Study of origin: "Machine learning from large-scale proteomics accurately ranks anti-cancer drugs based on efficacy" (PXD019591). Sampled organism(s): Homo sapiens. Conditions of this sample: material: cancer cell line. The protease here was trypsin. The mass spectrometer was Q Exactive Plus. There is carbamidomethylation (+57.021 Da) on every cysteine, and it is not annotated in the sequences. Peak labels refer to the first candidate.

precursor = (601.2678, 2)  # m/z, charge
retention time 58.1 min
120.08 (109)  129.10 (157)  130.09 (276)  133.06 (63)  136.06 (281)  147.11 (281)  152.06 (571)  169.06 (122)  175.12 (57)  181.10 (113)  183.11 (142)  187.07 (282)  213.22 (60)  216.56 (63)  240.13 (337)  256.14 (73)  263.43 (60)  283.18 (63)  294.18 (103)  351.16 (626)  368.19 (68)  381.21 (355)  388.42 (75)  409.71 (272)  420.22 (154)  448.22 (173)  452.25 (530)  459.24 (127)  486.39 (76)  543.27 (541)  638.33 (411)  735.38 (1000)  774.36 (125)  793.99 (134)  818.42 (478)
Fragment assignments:
* 147.11 = y1
* 294.18 = y2
* 381.21 = y3
* 452.25 = y4
* 638.33 = y5
* 735.38 = y6
* 368.19 = y6(2+)
* 187.07 = b2
* 129.10 = y1-H2O
* 130.09 = y1-NH3
* 818.42 = y7-H3PO4
* 409.71 = y7-H3PO4(2+)
* 459.24 = y8-H3PO4(2+)
* 169.06 = b2-H2O
* 120.08 = imm F
Candidates, best first:
1) EGVT(+79.97)PWASFK	almost certain
Modified residues: phosphorylation on T4
Formula: C53H77N12O18P
Bond coverage: 7 of 9
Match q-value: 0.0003
Organism: Homo sapiens
Precursor neutral mass: 1200.521 Da
Residues whose order the peaks leave open: E1-G2, V3-T4